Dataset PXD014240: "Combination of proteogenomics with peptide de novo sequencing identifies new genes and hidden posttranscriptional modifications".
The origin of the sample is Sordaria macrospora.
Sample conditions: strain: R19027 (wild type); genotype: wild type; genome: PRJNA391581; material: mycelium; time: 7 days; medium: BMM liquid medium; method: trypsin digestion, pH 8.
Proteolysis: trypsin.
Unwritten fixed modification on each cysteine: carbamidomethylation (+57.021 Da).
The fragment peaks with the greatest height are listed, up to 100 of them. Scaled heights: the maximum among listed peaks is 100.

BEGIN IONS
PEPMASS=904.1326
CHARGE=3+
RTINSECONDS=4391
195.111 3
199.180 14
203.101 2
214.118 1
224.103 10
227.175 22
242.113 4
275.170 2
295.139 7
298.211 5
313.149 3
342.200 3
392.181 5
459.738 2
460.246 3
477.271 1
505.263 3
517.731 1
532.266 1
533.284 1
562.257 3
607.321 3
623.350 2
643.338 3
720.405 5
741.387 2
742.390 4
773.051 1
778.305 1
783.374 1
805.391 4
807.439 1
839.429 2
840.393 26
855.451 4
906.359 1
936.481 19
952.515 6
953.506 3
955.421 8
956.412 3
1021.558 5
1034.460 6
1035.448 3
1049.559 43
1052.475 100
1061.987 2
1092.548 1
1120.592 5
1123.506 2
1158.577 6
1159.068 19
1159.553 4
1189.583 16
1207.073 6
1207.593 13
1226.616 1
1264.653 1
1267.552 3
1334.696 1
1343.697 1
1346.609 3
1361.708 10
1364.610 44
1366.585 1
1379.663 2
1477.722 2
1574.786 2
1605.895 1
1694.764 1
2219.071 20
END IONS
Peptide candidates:
1. ILAPPPPAFISELPGSAPN(+0.98)GGGHQEQK (high)
Modified residues: deamidation on N19
Monoisotopic mass: 2709.3762 Da
Intensity explained: 58%
Backbone bonds with an ion: 14 of 26
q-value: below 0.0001
Protein match: Protein BZZ1 (SMACR_03228, A0A8S8ZU97)
Location: 551-577
Protein's organism: Sordaria macrospora
Matched peaks: 195.11 (PP internal) | 199.18 (a2+) | 224.10 (PGS-H2O internal) | 227.18 (b2+) | 242.11 (PGS internal) | 275.17 (y2+) | 298.21 (b3+) | 313.15 (PGSA internal) | 517.73 (y10-H2O++) | 532.27 (y4+) | 562.26 (y11++) | 607.32 (PPPPAF internal) | 623.35 (PPPAFI internal) | 783.37 (y7+) | 840.39 (y8+) | 955.42 (y9+) | 1034.46 (y10-H2O+) | 1035.45 (y10-NH3+) | 1052.48 (y10+) | 1123.51 (y11+) | 1158.58 (y23++) | 1207.07 (y24++) | 1267.55 (y13+) | 1346.61 (y14-H2O+) | 1364.61 (y14+) | 1477.72 (y15+) | 2219.07 (y22+)